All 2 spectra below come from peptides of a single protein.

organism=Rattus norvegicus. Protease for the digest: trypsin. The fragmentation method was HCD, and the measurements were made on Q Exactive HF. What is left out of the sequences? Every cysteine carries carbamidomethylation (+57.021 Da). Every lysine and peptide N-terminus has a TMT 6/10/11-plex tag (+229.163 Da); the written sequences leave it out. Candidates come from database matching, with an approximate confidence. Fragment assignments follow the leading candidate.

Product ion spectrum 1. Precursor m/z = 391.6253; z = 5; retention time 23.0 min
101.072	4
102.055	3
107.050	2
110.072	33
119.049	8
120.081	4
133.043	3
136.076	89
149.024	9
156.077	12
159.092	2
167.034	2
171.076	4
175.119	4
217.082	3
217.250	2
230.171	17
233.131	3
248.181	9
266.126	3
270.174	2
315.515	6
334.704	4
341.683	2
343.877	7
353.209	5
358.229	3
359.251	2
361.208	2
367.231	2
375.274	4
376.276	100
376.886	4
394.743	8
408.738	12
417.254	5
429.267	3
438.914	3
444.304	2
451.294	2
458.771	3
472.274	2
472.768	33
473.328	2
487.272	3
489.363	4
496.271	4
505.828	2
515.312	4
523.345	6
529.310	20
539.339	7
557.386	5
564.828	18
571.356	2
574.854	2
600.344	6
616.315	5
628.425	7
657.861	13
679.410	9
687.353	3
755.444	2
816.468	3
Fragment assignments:
mz,ion
376.276,y1
539.339,y2
270.174,y2(2+)
429.267,b2
679.410,b4
816.468,b5
408.738,b5(2+)
472.768,b6(2+)
315.515,b6(3+)
529.310,b7(2+)
353.209,b7(3+)
564.828,b8(2+)
376.886,b8(3+)
600.344,b9(2+)
657.861,b10(2+)
438.914,b10(3+)
359.251,y1-NH3
217.082,internal-DT
266.126,internal-QH
101.072,immonium Q
110.072,immonium H
136.076,immonium Y
230.171,cleaved tag
First choice: AQHLHQLAADTYK (confident, 99%)

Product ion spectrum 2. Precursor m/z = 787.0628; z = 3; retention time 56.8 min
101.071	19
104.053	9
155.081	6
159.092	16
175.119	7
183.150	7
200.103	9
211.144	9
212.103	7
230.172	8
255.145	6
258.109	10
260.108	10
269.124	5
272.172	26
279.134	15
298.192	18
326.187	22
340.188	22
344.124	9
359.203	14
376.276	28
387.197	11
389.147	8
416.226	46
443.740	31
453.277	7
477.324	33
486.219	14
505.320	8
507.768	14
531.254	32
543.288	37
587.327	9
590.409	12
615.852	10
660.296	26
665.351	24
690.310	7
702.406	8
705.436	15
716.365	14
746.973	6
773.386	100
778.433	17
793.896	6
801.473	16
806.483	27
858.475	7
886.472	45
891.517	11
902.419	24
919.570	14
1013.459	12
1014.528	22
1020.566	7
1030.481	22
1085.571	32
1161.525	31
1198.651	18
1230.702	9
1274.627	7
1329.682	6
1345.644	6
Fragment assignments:
mz,ion
175.119,y1
272.172,y2
359.203,y3
416.226,y4
531.254,y5
660.296,y6
387.197,y7(2+)
902.419,y8
1030.481,y9
1161.525,y10
1345.644,y12
793.896,y14(2+)
587.327,b3
716.365,b4
773.386,b5
886.472,b6
1014.528,b7
1085.571,b8
1198.651,b9
1329.682,b10
255.145,y2-NH3
200.103,y4-NH3(2+)
1013.459,y9-NH3
858.475,a6
258.109,internal-QE
260.108,internal-MQ
389.147,internal-MQE
101.071,immonium Q
104.053,immonium M
230.172,cleaved tag
First choice: DLEEGIQALMQELEDGSPR (confident, 99%)

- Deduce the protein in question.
  Somatotropin (Gh1, P01244).

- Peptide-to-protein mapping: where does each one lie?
  AQHLHQLAADTYK (43-55), DLEEGIQALMQELEDGSPR (140-158).

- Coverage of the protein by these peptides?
  32/216 residues (15%).